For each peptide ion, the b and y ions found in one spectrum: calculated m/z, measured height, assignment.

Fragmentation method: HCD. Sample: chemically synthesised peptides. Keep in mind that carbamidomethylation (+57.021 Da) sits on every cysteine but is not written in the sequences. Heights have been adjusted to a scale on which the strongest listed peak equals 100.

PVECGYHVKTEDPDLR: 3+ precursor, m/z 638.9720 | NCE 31
175.119  7 <y1>
197.128  26 <b2>
288.203  100 <y2>
326.171  13 <b3>
422.176  17 <b7^2>
471.711  2 <b8^2>
487.251  3 <y8^2>
500.283  66 <y4>
535.758  6 <b9^2>
536.785  2 <y9^2>
586.282  3 <b10^2>
605.315  6 <y10^2>
615.310  7 <y5>
650.803  5 <b11^2>
706.286  3 <b6>
708.317  17 <b12^2>
715.357  7 <y12^2>
744.352  9 <y6>
795.372  22 <y13^2>
814.357  21 <b14^2>
843.345  11 <b7>
845.400  31 <y7>
859.894  65 <y14^2>
909.428  35 <y15^2>
942.414  7 <b8>
973.495  28 <y8>
1072.563  9 <y9>
1209.622  2 <y10>

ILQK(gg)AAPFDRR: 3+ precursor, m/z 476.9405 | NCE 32
166.114  6 <y2^2>
175.119  18 <y1>
223.627  2 <y3^2>
227.175  10 <b2>
331.220  23 <y2>
345.688  10 <y5^2>
381.206  7 <y6^2>
416.725  19 <y7^2>
537.794  32 <y8^2>
593.315  41 <y4>
601.823  82 <y9^2>
658.365  100 <y10^2>
690.368  6 <y5>

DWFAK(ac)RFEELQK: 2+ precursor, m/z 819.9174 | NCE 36
147.113  36 <y1>
275.171  19 <y2>
302.114  85 <b2>
388.255  13 <y3>
449.182  18 <b3>
497.251  1 <b7^2>
517.298  8 <y4>
520.219  9 <b4>
595.830  4 <y9^2>
626.293  2 <b9^2>
646.341  5 <y5>
669.364  6 <y10^2>
690.325  3 <b5>
762.404  8 <y11^2>
846.426  16 <b6>
949.510  10 <y7>
993.494  7 <b7>
1119.616  12 <y8>
1122.537  33 <b8>
1190.653  29 <y9>
1251.579  100 <b9>
1337.721  31 <y10>
1364.663  21 <b10>
1492.722  12 <b11>

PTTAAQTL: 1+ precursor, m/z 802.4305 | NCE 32
199.108  31 <b2>
233.150  17 <y2>
300.155  60 <b3>
371.193  100 <b4>
442.230  90 <b5>
570.288  37 <b6>

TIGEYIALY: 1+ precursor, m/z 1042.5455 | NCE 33
215.139  62 <b2>
272.160  30 <b3>
295.165  26 <y2>
401.203  100 <b4>
564.266  80 <b5>
677.350  34 <b6>
748.388  46 <b7>

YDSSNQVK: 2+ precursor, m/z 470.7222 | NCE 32
147.113  35 <y1>
246.181  11 <y2>
279.098  40 <b2>
374.240  3 <y3>
488.283  9 <y4>
575.315  21 <y5>
662.347  100 <y6>
777.374  85 <y7>